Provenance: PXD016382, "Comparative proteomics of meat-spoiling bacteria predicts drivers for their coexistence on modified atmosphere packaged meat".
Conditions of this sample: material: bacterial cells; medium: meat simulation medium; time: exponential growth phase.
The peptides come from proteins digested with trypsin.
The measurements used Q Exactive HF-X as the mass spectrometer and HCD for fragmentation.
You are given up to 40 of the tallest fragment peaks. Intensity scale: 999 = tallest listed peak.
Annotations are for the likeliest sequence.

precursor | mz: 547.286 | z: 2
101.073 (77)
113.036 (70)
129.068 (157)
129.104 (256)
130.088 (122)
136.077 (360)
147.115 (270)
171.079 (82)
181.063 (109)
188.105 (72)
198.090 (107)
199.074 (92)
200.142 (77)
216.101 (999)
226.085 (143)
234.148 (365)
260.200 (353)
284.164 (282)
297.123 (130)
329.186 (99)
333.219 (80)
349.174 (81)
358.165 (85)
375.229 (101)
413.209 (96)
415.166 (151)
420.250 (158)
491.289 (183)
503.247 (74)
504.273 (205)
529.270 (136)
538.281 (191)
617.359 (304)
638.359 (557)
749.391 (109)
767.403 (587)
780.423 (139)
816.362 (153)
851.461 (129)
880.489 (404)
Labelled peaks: 147.115 [y1 +K]; 260.200 [y2 +L]; 375.229 [y3 +D]; 504.273 [y4 +E]; 617.359 [y5 +I]; 780.423 [y6 +Y]; 851.461 [y7 +A]; 129.104 [y1-H2O]; 130.088 [y1-NH3]; 226.085 [b2-NH3]; 297.123 [b3-NH3]; 816.362 [b7-H2O]; 101.073 [a1]; 538.281 [precursor-H2O++]; 358.165 [int(IED)]; 136.077 [imm Y]
Sequence: QNAYIEDLK
Certainty: near certain, 99%
Elemental formula: C48H76N12O17 | Matched intensity: 37% | Bonds covered: 7 of 8 | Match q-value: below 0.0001 | Measured neutral mass: 1092.557 Da | Order not shown by the fragments: Q1-N2